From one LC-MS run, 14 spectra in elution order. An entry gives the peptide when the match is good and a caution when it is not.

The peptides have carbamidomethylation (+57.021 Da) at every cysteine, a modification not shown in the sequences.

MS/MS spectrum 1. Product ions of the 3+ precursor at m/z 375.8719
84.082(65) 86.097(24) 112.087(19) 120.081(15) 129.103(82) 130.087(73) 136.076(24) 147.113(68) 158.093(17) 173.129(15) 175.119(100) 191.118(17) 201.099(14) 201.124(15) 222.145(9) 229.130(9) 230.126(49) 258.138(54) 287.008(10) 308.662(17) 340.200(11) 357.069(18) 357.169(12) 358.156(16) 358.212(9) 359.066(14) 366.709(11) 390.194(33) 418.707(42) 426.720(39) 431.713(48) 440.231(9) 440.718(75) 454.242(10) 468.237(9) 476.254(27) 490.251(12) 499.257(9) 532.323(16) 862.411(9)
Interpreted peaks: 147.11 = y(1) +K; 258.14 = b(4)++; 308.66 = b(5)++ +T; 390.19 = b(6)++ +Y; 440.72 = b(7)++ +T; 490.25 = b(8)++ +V; 129.10 = y(1)-H2O; 130.09 = y(1)-NH3; 476.25 = y(8)-H2O++; 862.41 = b(7)-H2O; 431.71 = b(7)-H2O++; 84.08 = immonium K-NH3; 112.09 = immonium R-NH3; 136.08 = immonium Y
Suggested sequence: RRSDTYTVK (very high, 99%)
Modified residues: none; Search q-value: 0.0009; Taxon: Ectocarpus siliculosus; Order taken from the database: R1-D4

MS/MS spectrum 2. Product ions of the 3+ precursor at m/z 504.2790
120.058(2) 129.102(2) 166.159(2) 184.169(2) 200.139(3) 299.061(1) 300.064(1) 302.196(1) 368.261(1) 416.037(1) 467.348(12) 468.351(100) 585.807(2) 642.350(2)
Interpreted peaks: 585.81 = y(11)++; 642.35 = y(12)++ +I; 129.10 = y(1)-H2O; 200.14 = a(2)
Suggested sequence: NLIGVSHSEAEVKK (low, 60%)

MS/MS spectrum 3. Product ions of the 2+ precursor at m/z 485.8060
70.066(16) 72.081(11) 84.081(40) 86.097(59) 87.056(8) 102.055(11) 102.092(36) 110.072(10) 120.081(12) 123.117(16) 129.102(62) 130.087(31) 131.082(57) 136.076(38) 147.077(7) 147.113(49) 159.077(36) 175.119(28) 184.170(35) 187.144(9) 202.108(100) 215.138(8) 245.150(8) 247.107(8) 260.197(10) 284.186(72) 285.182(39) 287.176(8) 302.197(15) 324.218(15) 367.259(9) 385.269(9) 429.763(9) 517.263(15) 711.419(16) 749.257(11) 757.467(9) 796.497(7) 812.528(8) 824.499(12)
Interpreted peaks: 147.11 = y(1) +K; 260.20 = y(2) +L; 812.53 = y(7); 159.08 = b(2) +GT; 711.42 = b(7); 824.50 = b(8) +L; 129.10 = y(1)-H2O; 130.09 = y(1)-NH3; 131.08 = a(2); 70.07 = immonium P; 72.08 = immonium V; 84.08 = immonium K-NH3; 86.10 = immonium L/I
Suggested sequence: GTSIRPVLK (high, 90%)
Modified residues: none; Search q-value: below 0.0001; Taxon: Ectocarpus siliculosus; Order taken from the database: G1-T2, S3-V7

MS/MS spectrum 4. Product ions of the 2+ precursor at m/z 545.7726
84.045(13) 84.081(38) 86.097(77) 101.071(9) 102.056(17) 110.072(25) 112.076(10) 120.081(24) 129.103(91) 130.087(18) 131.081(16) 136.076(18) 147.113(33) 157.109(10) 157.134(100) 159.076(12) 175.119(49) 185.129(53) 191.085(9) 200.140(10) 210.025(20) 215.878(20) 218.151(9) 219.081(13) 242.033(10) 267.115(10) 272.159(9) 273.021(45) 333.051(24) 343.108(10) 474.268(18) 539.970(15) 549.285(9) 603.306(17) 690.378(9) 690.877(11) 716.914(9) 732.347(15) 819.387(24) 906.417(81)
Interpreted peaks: 175.12 = y(1) +R; 474.27 = y(4) +AVE; 603.31 = y(5) +E; 732.35 = y(6) +E; 819.39 = y(7) +S; 906.42 = y(8) +S; 185.13 = b(2) +AL; 272.16 = b(3) +S; 157.11 = y(1)-H2O; 157.13 = a(2); 84.05 = immonium E-H2O; 86.10 = immonium L/I; 102.06 = immonium E
Suggested sequence: ALSSEEAVER (very high, 99%)
Modified residues: none; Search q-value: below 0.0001; Taxon: Ectocarpus siliculosus; Order taken from the database: A1-L2, A7-E9

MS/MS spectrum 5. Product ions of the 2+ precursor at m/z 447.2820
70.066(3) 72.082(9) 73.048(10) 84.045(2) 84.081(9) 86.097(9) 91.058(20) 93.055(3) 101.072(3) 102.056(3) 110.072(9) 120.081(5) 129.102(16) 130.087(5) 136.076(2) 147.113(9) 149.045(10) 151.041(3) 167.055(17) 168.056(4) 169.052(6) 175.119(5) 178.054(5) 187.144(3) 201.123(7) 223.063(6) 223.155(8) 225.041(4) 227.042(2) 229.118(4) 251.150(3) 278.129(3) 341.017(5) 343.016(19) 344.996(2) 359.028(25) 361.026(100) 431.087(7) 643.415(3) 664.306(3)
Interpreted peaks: 147.11 = y(1) +K; 643.42 = y(6); 251.15 = b(2) +HI; 129.10 = y(1)-H2O; 130.09 = y(1)-NH3; 201.12 = y(2)-NH3; 223.16 = a(2); 84.05 = immonium Q-NH3; 84.08 = immonium K-NH3; 86.10 = immonium L/I; 101.07 = immonium Q; 110.07 = immonium H
Suggested sequence: HILALQAK (high, 90%)
Modified residues: none; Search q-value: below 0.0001; Taxon: Ectocarpus siliculosus; Order taken from the database: H1-I2, L3-A7

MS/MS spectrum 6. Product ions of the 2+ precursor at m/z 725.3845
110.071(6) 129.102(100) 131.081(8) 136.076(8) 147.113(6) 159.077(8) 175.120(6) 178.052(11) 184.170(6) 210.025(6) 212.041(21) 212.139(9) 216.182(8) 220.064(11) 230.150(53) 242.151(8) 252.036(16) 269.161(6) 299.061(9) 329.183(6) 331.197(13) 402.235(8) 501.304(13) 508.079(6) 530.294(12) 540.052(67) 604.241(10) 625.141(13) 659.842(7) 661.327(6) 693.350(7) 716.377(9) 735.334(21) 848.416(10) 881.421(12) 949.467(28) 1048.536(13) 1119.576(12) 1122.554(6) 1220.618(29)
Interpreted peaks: 735.33 = y(6); 848.42 = y(7) +I; 949.47 = y(8) +T; 1048.54 = y(9) +V; 1119.58 = y(10) +A; 1220.62 = y(11) +T; 230.15 = b(2) +TK; 331.20 = b(3) +T; 402.24 = b(4) +A; 501.30 = b(5) +V; 659.84 = b(12)++; 212.14 = b(2)-H2O; 716.38 = precursor-H2O++
Suggested sequence: TKTAVTIK(+14.02)DCGEL (very high, 99%)
Modified residues: methylation on K8; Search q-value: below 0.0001; Taxon: Ectocarpus siliculosus; Order taken from the database: T1-K2, K8-E12

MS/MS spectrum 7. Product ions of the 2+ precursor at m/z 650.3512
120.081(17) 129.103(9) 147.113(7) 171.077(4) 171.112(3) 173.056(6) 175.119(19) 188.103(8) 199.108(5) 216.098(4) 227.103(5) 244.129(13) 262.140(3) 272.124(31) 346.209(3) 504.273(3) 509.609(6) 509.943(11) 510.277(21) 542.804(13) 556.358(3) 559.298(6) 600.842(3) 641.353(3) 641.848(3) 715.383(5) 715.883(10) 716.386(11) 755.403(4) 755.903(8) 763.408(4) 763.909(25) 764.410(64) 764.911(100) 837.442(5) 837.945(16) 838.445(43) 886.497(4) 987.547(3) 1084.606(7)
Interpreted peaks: 147.11 = y(1) +K; 346.21 = y(3) +AQ; 886.50 = y(8); 987.55 = y(9) +T; 1084.61 = y(10) +P; 542.80 = y(10)++; 216.10 = b(2) +NT; 129.10 = y(1)-H2O; 188.10 = a(2)
Suggested sequence: NTPTAEQLVAQK (high, 90%)
Modified residues: none; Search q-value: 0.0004; Taxon: Ectocarpus siliculosus; Order taken from the database: N1-T2, A5-V9, A10-Q11

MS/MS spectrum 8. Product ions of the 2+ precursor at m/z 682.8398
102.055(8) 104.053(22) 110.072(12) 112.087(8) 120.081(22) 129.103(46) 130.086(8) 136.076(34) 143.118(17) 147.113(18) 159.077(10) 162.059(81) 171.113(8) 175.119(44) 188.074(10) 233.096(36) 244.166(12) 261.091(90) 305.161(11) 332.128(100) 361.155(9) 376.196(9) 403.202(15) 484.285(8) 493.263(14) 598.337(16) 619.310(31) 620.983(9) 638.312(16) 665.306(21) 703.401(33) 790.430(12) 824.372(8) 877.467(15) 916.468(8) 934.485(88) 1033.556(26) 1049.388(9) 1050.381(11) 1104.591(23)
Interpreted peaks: 147.11 = y(1) +K; 493.26 = y(5); 703.40 = y(7) +PL; 790.43 = y(8) +S; 877.47 = y(9) +S; 934.49 = y(10) +G; 1033.56 = y(11) +V; 1104.59 = y(12) +A; 261.09 = b(2) +ME; 332.13 = b(3) +A; 129.10 = y(1)-H2O; 130.09 = y(1)-NH3; 916.47 = y(10)-H2O; 233.10 = a(2); 143.12 = int AV-CO; 159.08 = int GT; 171.11 = int AV; 102.06 = immonium E; 104.05 = immonium M
Suggested sequence: MEAVGSSPLGTTSK (very high, 99%)
Modified residues: none; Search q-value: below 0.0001; Taxon: Ectocarpus siliculosus; Order taken from the database: M1-E2, P8-L9, G10-S13

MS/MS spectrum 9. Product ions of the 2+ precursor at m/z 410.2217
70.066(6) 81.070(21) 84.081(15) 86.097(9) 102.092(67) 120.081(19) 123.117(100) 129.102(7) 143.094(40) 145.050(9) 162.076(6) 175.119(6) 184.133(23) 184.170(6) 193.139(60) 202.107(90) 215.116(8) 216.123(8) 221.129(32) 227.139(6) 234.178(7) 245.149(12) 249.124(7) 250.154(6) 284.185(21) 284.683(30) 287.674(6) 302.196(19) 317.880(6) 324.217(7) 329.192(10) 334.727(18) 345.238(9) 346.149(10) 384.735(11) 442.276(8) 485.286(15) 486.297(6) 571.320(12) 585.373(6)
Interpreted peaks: 175.12 = y(1) +R; 329.19 = y(3) +PG; 442.28 = y(4) +L; 571.32 = y(5) +E; 249.12 = b(2) +TF; 215.12 = y(2)-NH3; 221.13 = a(2); 70.07 = immonium P; 86.10 = immonium L/I; 120.08 = immonium F
Suggested sequence: TFELPGR (very high, 99%)
Modified residues: none; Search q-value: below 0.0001; Taxon: Ectocarpus siliculosus; Order taken from the database: T1-F2, P5-G6

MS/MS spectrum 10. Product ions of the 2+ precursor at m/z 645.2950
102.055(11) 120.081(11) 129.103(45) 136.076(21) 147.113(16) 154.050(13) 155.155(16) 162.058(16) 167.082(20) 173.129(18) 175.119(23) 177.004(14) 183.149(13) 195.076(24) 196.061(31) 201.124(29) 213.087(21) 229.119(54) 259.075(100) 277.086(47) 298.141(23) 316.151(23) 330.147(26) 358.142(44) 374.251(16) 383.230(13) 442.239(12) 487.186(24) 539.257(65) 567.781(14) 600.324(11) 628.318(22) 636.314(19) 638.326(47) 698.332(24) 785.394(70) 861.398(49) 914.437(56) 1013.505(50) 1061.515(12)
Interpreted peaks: 175.12 = y(1) +R; 539.26 = y(4) +SNY; 638.33 = y(5) +V; 785.39 = y(6) +F; 914.44 = y(7) +E; 1013.51 = y(8) +V; 277.09 = b(2) +EM(+15.99); 213.09 = b(2)-CH4SO; 259.08 = b(2)-H2O; 358.14 = b(3)-H2O; 487.19 = b(4)-H2O; 102.06 = a(1); 120.08 = immonium F; 136.08 = immonium Y
Suggested sequence: EM(+15.99)VEFVSNYR (very high, 99%)
Modified residues: oxidation on M2; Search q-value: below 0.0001; Taxon: Ectocarpus siliculosus; Order taken from the database: E1-M2, S7-Y9
Likely interfering peptide: LDSIYGTYTEK [z=2] - 147.11 = y(1); 229.12 = b(2); 316.15 = b(3); 698.33 = y(6); 861.40 = y(7); 1061.52 = y(9)

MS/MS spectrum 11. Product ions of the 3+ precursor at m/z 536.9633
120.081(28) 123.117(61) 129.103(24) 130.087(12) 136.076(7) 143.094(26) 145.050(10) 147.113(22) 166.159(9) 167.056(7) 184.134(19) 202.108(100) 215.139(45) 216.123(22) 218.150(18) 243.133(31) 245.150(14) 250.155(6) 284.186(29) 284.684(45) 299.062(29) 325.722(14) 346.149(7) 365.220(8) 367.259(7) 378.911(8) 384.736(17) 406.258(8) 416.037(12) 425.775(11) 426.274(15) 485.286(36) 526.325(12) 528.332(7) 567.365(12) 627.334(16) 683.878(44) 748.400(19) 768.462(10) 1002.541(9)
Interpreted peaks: 147.11 = y(1) +K; 218.15 = y(2) +A; 365.22 = y(3) +F; 627.33 = y(11)++; 683.88 = y(12)++ +L; 748.40 = y(13)++ +E; 243.13 = b(2) +LE; 129.10 = y(1)-H2O; 130.09 = y(1)-NH3; 215.14 = a(2); 120.08 = immonium F; 136.08 = immonium Y
Suggested sequence: LELAQYREVAAFAK (high, 90%)
Modified residues: none; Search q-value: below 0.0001; Taxon: Ectocarpus siliculosus; Order taken from the database: A4-A11

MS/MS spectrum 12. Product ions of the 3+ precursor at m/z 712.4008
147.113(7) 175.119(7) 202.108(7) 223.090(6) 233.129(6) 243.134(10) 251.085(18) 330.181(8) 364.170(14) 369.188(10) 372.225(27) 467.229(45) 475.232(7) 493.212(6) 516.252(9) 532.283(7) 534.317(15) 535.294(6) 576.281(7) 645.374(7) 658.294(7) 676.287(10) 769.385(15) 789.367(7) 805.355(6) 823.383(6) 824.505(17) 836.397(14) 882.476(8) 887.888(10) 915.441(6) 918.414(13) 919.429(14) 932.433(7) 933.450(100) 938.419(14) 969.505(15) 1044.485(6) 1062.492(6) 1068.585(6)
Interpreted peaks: 147.11 = y(1) +K; 372.23 = y(4) +PGA; 535.29 = y(5) +Y; 769.39 = y(7) +SF; 882.48 = y(8) +L; 969.51 = y(9) +S; 1068.59 = y(10) +V; 824.51 = b(8); 534.32 = b(10)++ +KD
Suggested sequence: GTSIRPVLKDVSLSFYPGAK (high, 90%)
Modified residues: none; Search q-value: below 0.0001; Taxon: Ectocarpus siliculosus; Order taken from the database: G1-L8, K9-D10, S14-F15, P17-A19

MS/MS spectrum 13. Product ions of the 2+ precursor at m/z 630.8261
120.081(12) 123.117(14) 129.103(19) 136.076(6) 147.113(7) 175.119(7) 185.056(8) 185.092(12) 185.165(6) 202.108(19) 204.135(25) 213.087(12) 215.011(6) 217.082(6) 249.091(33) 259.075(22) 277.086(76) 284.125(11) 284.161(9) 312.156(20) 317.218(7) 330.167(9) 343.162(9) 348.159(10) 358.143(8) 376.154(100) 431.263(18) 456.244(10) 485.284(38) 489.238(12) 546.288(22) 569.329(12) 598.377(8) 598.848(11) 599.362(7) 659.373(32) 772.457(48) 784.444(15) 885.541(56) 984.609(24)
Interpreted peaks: 175.12 = y(1) +R; 485.28 = y(4) +PVN; 784.44 = y(6) +WI; 217.08 = b(2) +TD; 330.17 = b(3) +L; 312.16 = b(3)-H2O
Suggested sequence: TDLM(+15.99)WIPVNR (high, 90%)
Modified residues: oxidation on M4; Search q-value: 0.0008; Taxon: Ectocarpus siliculosus; Order taken from the database: T1-D2, W5-I6, P7-N9

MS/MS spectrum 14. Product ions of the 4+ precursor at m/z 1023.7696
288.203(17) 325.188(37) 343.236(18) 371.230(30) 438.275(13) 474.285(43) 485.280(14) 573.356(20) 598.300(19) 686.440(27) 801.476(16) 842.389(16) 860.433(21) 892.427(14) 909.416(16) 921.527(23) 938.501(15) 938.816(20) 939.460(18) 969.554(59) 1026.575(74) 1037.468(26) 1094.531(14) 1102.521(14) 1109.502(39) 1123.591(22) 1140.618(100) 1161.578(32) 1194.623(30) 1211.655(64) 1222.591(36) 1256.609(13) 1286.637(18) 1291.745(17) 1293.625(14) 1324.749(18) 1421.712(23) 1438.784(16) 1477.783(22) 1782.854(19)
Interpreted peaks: 288.20 = y(2) +LR; 474.29 = y(3) +W; 573.36 = y(4) +V; 686.44 = y(5) +L; 801.48 = y(6) +D; 969.55 = y(8) +PA; 485.28 = y(8)++; 1026.58 = y(9) +G; 1140.62 = y(10) +N; 1211.66 = y(11) +A; 1324.75 = y(12) +L; 1438.78 = y(13) +N; 1286.64 = y(24)++; 371.23 = b(4); 1291.75 = b(12); 1782.85 = b(17); 1222.59 = b(24)++; 1123.59 = y(10)-NH3; 1194.62 = y(11)-NH3; 343.24 = a(4); 325.19 = int PLN; 438.28 = int PLNL; 598.30 = int PWADK
Suggested sequence: SVALPWADKPLIGDGDM(+15.99)VGDAGFDPLNLANGPADLVWLR (high, 90%)
Modified residues: oxidation on M17; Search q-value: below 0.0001; Taxon: Ectocarpus siliculosus; Order taken from the database: S1-L4, P5-I12, G13-G15, D16-M17, V18-D24, P25-L26, P32-A33, L38-R39

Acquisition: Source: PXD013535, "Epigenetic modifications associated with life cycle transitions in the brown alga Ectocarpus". The sample material stems from Ectocarpus siliculosus. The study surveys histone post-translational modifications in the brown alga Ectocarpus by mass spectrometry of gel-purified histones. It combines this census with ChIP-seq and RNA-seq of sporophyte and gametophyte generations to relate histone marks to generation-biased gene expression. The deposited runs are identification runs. Sample conditions: strain: Ec32; material: histones from isolated nuclei; extract: acid-extracted histones, SDS-PAGE gel band, protease digest. The protease used was trypsin. Instrument used: Q Exactive HF-X. Fragmentation used: HCD.